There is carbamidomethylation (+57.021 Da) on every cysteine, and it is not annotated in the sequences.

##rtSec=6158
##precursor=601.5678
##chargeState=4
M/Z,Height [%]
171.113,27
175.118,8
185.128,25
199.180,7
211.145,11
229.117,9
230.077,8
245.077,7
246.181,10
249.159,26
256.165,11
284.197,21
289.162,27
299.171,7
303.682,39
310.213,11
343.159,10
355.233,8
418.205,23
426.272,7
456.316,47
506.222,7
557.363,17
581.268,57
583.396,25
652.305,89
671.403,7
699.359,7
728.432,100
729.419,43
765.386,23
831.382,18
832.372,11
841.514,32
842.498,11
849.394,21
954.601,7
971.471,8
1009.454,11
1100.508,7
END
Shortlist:
1. AVLAAISNAKNDLLDEIAYENR	very strong, 99%
Chemical formula: C104H171N29O36; Share of listed intensity explained: 38%; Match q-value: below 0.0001; From protein: ATP-dependent DNA helicase (pcrA, A0AAX1K3J8); Protein positions: 138-159
Fragment matches:
- y5, 652.305
- y4, 581.268
- y2, 289.162
- b2, 171.113
- y3, 418.205
- y6, 765.386
- b3, 284.197
- internal LAA, 256.165
- y8, 1009.454
- internal NDL, 343.159
- b4, 355.233
- y1, 175.118
- b5, 426.272

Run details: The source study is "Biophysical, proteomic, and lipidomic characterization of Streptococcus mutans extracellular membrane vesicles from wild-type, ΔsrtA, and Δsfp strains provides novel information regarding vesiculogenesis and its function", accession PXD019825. The sample was sourced from Streptococcus mutans serotype C. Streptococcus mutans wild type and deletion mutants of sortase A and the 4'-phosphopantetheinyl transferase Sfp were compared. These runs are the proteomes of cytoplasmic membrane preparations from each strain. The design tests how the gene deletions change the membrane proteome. Sample conditions: material: cytoplasmic membrane; medium: Terleckyj defined medium; genotype: wild type. The proteins were cleaved with trypsin. The instrument used was Q Exactive HF.